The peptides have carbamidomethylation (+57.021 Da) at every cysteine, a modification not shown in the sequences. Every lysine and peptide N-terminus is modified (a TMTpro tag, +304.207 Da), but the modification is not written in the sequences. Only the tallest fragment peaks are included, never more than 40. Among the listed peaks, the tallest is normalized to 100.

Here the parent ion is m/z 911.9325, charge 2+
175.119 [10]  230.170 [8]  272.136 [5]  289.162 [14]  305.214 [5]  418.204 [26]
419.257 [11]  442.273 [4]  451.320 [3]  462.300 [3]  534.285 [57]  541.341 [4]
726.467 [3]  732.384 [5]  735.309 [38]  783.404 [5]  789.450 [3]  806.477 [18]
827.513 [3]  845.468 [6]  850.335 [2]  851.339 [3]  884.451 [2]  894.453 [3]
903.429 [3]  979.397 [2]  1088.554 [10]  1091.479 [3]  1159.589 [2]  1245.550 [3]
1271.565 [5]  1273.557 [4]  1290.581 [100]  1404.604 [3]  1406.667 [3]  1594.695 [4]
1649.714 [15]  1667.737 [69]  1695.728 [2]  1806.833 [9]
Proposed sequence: NDPTLQDAMDENR (prob. 99%)
PTMs: only the fixed ones; Theoretical neutral mass: 1821.8488 Da; Error: +0.9 ppm; Matched intensity: 42%; Backbone bonds with an ion: 10 of 12; From protein: Glycophorin-C (LOC103060783, A0A9F2KW16); Position in protein: 76-88; Species: Python bivittatus; Order not fixed by the main ion series: P3-T4, M9-D10
Annotated peaks: y1 175.119; y2 289.162; y3 418.204; y6 735.309; y7 850.335; y9 1091.479; y12 1404.604; b1 419.257; b2 534.285; b4 732.384; b5 845.468; b7 1088.554; b8 1159.589; y2-NH3 272.136; y11-H2O 1271.565; whole tag 305.214

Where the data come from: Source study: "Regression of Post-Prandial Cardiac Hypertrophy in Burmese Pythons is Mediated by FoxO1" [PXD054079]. In terms of species, the sample is from Python bivittatus. Recorded for this sample: material: heart ventricle tissue; mixed: pooled feeding timepoints (TMT multiplex). Cleaved with trypsin. Mass spectrometer used: Q Exactive HF-X. These are deconvoluted peaks, so an ion of higher charge, the precursor included, can appear at its 1+ m/z.